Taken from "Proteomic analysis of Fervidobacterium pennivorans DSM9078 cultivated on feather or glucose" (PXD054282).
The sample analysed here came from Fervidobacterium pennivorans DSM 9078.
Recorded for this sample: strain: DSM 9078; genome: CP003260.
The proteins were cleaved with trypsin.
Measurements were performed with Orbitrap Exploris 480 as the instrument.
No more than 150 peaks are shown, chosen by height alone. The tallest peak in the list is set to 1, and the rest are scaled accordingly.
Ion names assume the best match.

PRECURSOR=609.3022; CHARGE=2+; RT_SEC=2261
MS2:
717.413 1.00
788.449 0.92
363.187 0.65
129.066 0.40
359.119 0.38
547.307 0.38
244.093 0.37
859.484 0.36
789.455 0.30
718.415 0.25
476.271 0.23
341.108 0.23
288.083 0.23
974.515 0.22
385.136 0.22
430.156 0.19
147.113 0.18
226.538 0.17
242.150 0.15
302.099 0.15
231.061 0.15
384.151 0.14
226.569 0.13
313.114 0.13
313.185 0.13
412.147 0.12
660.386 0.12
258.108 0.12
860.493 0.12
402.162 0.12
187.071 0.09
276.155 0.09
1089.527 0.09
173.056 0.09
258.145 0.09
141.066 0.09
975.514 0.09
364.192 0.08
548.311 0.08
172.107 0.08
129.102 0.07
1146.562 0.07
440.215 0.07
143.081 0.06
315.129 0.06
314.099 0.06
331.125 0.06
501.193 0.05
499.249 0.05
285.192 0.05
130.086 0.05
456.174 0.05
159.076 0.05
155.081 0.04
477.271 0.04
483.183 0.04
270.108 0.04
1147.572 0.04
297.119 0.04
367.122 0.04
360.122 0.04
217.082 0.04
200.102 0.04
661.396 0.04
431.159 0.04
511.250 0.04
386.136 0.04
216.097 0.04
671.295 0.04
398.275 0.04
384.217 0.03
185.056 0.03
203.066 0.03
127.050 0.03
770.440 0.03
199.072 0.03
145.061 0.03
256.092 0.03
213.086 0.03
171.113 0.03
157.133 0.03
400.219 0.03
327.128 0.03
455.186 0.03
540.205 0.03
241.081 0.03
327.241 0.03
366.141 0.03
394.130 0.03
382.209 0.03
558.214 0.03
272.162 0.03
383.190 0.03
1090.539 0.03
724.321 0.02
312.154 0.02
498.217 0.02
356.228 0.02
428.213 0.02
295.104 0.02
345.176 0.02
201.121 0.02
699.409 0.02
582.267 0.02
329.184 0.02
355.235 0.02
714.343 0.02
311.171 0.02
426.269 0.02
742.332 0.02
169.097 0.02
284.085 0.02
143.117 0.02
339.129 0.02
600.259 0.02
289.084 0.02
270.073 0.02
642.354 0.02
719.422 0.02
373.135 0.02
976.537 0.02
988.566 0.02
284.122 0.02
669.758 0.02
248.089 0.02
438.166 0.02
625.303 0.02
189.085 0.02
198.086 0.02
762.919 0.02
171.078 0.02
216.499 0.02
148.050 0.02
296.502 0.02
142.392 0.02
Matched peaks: [(147.113, "y1"), (276.155, "y2"), (363.187, "y3"), (476.271, "y4"), (547.307, "y5"), (660.386, "y6"), (717.413, "y7"), (788.449, "y8"), (859.484, "y9"), (974.515, "y10"), (1146.562, "y12"), (129.066, "b2"), (244.093, "b3"), (359.119, "b4"), (430.156, "b5"), (501.193, "b6"), (558.214, "b7"), (671.295, "b8"), (742.332, "b9"), (129.102, "y1-H2O"), (130.086, "y1-NH3"), (258.145, "y2-H2O"), (345.176, "y3-H2O"), (699.409, "y7-H2O"), (770.440, "y8-H2O"), (341.108, "b4-H2O"), (412.147, "b5-H2O"), (483.183, "b6-H2O"), (540.205, "b7-H2O"), (724.321, "b9-H2O"), (216.097, "a3"), (331.125, "a4"), (402.162, "a5"), (714.343, "a9"), (143.081, "int(AA)"), (143.117, "int(GL-CO)"), (145.061, "int(GD-CO)"), (159.076, "int(DA-CO)"), (171.113, "int(GL)"), (173.056, "int(GD)"), (187.071, "int(DA)"), (189.085, "int(SE-CO)"), (199.072, "int(SE-H2O)"), (200.102, "int(AAG)"), (201.121, "int(IS)"), (203.066, "int(DD-CO)"), (217.082, "int(SE)"), (231.061, "int(DD)"), (242.150, "int(AGL)"), (258.108, "int(DAA)"), (272.162, "int(AIS)"), (288.083, "int(GDD)"), (302.099, "int(DDA)"), (313.185, "int(AAGL)"), (315.129, "int(DAAG)"), (355.235, "int(GLAI)"), (373.135, "int(DDAA)"), (289.084, "int(GDD)+i"), (360.122, "b4+i"), (364.192, "y3+i"), (431.159, "b5+i"), (477.271, "y4+i"), (548.311, "y5+i"), (718.415, "y7+i"), (719.422, "y7+2i"), (789.455, "y8+i"), (860.493, "y9+i"), (975.514, "y10+i"), (1147.572, "y12+i")]
Proposed peptides:
  AGDDAAGLAISEK | near certain, 99%
Elemental formula: C50H84N14O21
Monoisotopic mass: 1216.5935 Da
Mass error: -3.0 ppm
Explained intensity: 78%
Backbone bonds with an ion: 12 of 12
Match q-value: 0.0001
Species: Fervidobacterium pennivorans